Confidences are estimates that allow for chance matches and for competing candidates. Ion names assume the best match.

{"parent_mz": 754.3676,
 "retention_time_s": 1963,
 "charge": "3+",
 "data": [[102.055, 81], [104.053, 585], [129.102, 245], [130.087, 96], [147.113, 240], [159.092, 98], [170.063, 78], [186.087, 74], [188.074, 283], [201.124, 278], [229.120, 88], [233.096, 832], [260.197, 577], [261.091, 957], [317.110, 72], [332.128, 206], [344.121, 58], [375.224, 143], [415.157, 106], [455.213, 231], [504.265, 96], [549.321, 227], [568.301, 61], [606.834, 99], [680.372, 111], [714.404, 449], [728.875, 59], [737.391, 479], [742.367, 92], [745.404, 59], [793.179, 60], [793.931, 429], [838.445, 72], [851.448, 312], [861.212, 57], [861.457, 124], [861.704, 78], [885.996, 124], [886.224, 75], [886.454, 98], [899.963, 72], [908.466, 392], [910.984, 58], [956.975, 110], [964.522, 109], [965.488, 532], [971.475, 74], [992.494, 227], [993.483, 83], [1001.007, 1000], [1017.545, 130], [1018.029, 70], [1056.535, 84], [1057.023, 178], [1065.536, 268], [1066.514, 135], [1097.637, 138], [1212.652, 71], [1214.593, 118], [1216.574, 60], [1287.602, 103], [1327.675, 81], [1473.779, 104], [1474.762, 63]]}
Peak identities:
- y1 +K, 147.113
- y2 +L, 260.197
- y3 +D, 375.224
- y4 +E, 504.265
- y6 +PL, 714.404
- y9 +NRI, 1097.637
- y9^2, 549.321
- y10 +D, 1212.652
- y10^2, 606.834
- y11^2 +F, 680.372
- y12 +N, 1473.779
- y12^2, 737.391
- y13^2 +I, 793.931
- y14^2 +D, 851.448
- y15^2 +N, 908.466
- y16^2 +N, 965.488
- y17^2 +A, 1001.007
- y18^2 +E, 1065.536
- b2 +ME, 261.091
- b3 +A, 332.128
- y1-H2O, 129.102
- y1-NH3, 130.087
- y12-NH3^2, 728.875
- y16-NH3^2, 956.975
- y17-NH3^2, 992.494
- y18-NH3^2, 1057.023
- a2, 233.096
- internal-AN, 186.087
- internal-DI-CO, 201.124
- internal-DI, 229.120
- internal-NND, 344.121
- internal-ANND, 415.157
- internal-PLED, 455.213
- internal-PLEDL, 568.301
- E immonium, 102.055
- M immonium, 104.053
Top hit: MEANNDINFDNRIPLEDLK 99%
PTMs: none
Formula: C96H153N27O34S
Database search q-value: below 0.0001
From protein: ATPase associated with various cellular activities AAA_3 (Celly_0211, F0RGM1)
Order not shown by the fragments: N11-I13, P14-L15

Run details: The study covers Cellulophaga lytica and Pseudosulfitobacter pseudonitzschiae. The proteins underwent trypsin digestion. The fragmentation method was HCD, and the measurements were made on Orbitrap Exploris 480.